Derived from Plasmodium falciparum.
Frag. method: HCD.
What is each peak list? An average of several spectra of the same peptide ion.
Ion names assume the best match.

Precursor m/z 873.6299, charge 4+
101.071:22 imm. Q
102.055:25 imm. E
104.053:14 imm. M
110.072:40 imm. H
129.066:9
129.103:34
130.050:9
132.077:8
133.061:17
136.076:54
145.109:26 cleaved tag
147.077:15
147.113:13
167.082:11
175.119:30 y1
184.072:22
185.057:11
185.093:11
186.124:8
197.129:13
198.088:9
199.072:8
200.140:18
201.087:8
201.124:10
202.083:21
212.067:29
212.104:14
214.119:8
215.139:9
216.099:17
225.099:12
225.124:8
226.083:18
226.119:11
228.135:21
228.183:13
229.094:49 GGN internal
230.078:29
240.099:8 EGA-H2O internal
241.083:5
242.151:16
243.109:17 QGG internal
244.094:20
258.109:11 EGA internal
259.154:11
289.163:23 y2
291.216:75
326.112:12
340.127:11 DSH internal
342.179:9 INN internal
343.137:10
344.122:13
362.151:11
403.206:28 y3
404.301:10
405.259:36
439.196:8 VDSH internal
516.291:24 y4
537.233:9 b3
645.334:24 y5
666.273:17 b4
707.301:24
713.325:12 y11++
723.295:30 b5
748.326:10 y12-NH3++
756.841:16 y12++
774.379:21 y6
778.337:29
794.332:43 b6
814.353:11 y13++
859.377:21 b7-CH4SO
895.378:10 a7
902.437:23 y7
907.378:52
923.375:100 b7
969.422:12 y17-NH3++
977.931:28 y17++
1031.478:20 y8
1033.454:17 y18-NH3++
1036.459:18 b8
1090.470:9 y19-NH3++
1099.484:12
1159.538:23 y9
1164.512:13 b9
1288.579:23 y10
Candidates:
1) (itraq4)-M(ox)MNEGAEIQMNQGGNVDSHEQEQEEINNR (confidence 0.50)
2) (itraq4)-MM(ox)NEGAEIQMNQGGNVDSHEQEQEEINNR (confidence 0.50)
Too few site-determining ions to place the modification firmly.